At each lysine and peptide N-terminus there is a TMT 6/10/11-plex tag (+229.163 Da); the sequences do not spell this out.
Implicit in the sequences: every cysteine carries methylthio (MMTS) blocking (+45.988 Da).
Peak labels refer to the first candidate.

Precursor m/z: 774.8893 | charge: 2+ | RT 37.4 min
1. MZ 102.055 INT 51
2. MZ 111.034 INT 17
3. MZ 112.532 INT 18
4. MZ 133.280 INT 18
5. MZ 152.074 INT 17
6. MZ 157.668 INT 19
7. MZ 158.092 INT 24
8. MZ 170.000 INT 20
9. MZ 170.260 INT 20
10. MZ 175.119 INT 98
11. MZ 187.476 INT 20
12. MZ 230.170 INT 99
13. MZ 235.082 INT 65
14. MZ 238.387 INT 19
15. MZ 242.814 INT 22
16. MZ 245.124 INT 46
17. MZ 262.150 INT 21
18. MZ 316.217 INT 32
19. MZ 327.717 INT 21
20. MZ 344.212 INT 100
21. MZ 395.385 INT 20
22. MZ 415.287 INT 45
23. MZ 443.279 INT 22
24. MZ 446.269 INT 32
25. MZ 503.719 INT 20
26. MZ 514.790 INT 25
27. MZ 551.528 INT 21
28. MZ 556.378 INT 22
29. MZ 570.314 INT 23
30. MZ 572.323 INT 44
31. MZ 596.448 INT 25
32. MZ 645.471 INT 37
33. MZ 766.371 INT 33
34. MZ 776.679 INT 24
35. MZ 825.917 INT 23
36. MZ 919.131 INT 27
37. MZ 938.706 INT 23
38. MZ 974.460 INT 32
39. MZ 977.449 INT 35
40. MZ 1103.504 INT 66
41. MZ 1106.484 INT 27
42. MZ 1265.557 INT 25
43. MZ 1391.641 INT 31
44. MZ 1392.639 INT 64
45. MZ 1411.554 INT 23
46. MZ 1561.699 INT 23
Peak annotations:
- 175.119: y(1) +R
- 262.150: y(2) +S
- 446.269: y(4) +LA
- 977.449: y(9)
- 1106.484: y(10) +E
- 344.212: b(1) +N
- 443.279: b(2) +V
- 572.323: b(3) +E
- 974.460: b(7)
- 1103.504: b(8) +E
- 158.092: y(1)-17
- 245.124: y(2)-17
- 316.217: a(1)
- 415.287: a(2)
- 766.371: prec-17(2+)
- 102.055: imm. E
- 230.170: cleaved tag
Match: NVESGEEELASR
Conf.: 99%
Other contenders: nothing close
Calculated mass: 1547.7630 Da; Mass error: +0.7 ppm; Explained intensity: 53%; Protein: Serine/threonine-protein phosphatase PGAM5, mitochondrial (PGAM5, G1TZI2); Residues: 82-93; Precursor neutral mass: 1547.764 Da; Stretches of unproven order: S4-E7, L9-A10

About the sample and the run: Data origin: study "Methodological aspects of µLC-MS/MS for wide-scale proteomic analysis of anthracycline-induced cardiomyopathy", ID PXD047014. The sample was obtained from Oryctolagus cuniculus. Sample details: strain: New Zealand White; material: left ventricular myocardium; tmt channels: daunorubicin-treated and saline control, 3 animals each. enzyme=trypsin. MS2 spectra: HCD, acquired on Q Exactive.